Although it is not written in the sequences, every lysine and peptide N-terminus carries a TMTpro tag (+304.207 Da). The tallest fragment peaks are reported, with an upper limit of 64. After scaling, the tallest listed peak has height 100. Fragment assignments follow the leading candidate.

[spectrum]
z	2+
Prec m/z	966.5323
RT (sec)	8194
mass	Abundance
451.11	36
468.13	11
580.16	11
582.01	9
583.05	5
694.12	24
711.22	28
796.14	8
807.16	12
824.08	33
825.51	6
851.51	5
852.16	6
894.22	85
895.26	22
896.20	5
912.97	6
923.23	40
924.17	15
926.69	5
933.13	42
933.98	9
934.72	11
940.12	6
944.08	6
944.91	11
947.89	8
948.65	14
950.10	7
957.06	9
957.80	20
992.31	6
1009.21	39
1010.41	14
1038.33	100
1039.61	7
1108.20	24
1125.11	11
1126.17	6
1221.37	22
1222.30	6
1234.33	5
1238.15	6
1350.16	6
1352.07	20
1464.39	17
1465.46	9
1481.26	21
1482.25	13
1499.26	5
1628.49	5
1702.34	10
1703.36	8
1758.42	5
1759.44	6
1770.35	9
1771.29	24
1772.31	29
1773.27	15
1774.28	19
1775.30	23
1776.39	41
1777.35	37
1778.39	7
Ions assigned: 451.11 is y(1); 580.16 is y(2); 894.22 is y(5); 1009.21 is y(6); 1221.37 is y(8); 468.13 is b(1); 582.01 is b(2); 711.22 is b(3); 824.08 is b(4); 923.23 is b(5); 1038.33 is b(6); 1125.11 is b(7); 1481.26 is b(10); 992.31 is y(6)-NH3; 796.14 is a(4); 694.12 is y(3) or b(3)-NH3; 807.16 is y(4) or b(4)-NH3; 1108.20 is y(7) or b(7)-NH3; 1464.39 is y(10) or b(10)-NH3; 957.06 is p-H2O^2; 895.26 is y(5) isotope; 924.17 is b(5) isotope; 1010.41 is y(6) isotope; 1126.17 is b(7) isotope; 1222.30 is y(8) isotope; 1482.25 is b(10) isotope
Peptide call: YNELVDSLNEK [confident, 99%]
Chemical formula: C73[13C]14H140N16[15N]4O28
Intensity explained: 57%
Cleavages seen: 9 of 10
Precursor neutral mass: 1931.050 Da

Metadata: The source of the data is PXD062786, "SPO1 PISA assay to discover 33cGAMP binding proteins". The biological material was derived from Bacillus phage SPO1. The sample: material: phage-infected cell lysate; extract: soluble protein after heat treatment (PISA); multiplexed conditions: buffer control, 3′3′-cGAMP 200 µM, 3′3′-cGG 200 µM; heat gradient 48–58 °C. Protease used: trypsin. The instrument was Orbitrap Eclipse, and the fragmentation method was CID. Low-resolution MS/MS; allow 0.5 m/z on fragment masses.